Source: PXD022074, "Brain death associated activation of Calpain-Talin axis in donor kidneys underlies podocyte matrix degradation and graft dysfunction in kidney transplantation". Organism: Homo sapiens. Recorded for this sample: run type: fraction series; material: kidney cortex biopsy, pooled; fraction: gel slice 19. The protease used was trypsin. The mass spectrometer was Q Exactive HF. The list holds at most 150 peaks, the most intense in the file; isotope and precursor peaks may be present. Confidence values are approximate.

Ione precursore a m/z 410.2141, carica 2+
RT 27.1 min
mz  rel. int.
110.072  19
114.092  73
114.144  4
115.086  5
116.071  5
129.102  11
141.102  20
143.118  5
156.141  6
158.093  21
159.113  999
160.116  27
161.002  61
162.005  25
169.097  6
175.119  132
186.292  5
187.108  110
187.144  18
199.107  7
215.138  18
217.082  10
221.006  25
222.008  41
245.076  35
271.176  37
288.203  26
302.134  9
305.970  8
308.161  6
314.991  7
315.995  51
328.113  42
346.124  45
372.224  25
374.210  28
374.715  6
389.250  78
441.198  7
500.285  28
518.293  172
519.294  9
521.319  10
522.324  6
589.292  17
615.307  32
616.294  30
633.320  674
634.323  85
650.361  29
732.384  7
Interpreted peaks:
mz,ion
159.113,a(2)
633.320,y(5)
518.293,y(4)
175.119,y(1)
187.108,b(2)
634.323,y(5)+i
389.250,y(3)
346.124,internal-DET
328.113,internal-DET-H2O
271.176,y(2)-NH3
245.076,internal-DE
615.307,y(5)-H2O
616.294,y(5)-NH3
500.285,y(4)-H2O
160.116,a(2)+i
288.203,y(2)
372.224,y(3)-NH3
158.093,y(1)-NH3
215.138,internal-TL
187.144,internal-TL-CO
217.082,internal-DE-CO
519.294,y(4)+i
302.134,b(3)
732.384,y(6)
169.097,b(2)-H2O
308.161,y(5)-H2O(2+)
Top hit: SVDETLR
Match probability: 0.99
Molecular formula: C33H58N10O14; Calculated mass: 818.4134 Da; Error: +0.3 ppm; Explained intensity: 85%; Cleavages seen: 6 of 6; Observed mass: 818.414 Da; Order not shown by the fragments: none